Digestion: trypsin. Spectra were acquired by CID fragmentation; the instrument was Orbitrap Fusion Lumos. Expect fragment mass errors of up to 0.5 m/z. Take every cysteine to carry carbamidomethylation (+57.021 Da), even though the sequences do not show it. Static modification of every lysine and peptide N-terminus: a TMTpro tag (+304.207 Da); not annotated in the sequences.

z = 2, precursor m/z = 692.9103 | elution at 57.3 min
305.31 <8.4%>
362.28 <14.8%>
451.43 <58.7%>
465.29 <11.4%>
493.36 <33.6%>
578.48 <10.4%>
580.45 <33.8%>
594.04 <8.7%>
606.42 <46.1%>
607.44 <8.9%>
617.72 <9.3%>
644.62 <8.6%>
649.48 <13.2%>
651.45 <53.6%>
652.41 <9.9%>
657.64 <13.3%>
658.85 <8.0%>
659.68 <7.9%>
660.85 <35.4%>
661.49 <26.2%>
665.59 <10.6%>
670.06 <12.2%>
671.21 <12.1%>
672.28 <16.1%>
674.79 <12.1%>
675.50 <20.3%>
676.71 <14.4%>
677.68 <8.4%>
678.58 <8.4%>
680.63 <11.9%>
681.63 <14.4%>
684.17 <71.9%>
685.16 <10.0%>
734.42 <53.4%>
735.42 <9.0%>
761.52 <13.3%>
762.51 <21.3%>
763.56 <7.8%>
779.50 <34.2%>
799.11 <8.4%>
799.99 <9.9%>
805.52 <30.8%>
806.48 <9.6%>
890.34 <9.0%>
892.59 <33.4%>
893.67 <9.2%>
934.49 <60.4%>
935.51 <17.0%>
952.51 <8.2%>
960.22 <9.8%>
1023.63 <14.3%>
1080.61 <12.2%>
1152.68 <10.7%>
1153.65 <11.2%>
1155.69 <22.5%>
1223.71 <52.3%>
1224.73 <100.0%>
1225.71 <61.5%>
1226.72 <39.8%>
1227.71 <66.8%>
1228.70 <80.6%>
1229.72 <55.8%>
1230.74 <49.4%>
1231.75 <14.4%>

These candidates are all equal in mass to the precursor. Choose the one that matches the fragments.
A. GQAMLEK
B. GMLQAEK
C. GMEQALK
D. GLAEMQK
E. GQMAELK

Answer: B
b and y ions matched to peaks: 6 for A, 12 for B, 7 for C, 6 for D and 4 for E.

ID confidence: confident, 99%
Labelled peaks: 451.43 is y(1) +K, 580.45 is y(2) +E, 651.45 is y(3) +A, 779.50 is y(4) +Q, 892.59 is y(5) +L, 1023.63 is y(6) +M, 362.28 is b(1) +G, 493.36 is b(2) +M, 606.42 is b(3) +L, 734.42 is b(4) +Q, 805.52 is b(5) +A, 934.49 is b(6) +E, 761.52 is y(4)-H2O, 762.51 is y(4)-NH3, 465.29 is a(2), 578.48 is a(3), 684.17 is precursor-H2O^2, 607.44 is b(3)+i, 652.41 is y(3)+i, 735.42 is b(4)+i, 763.56 is y(4)-NH3+i, 806.48 is b(5)+i, 893.67 is y(5)+i, 935.51 is b(6)+i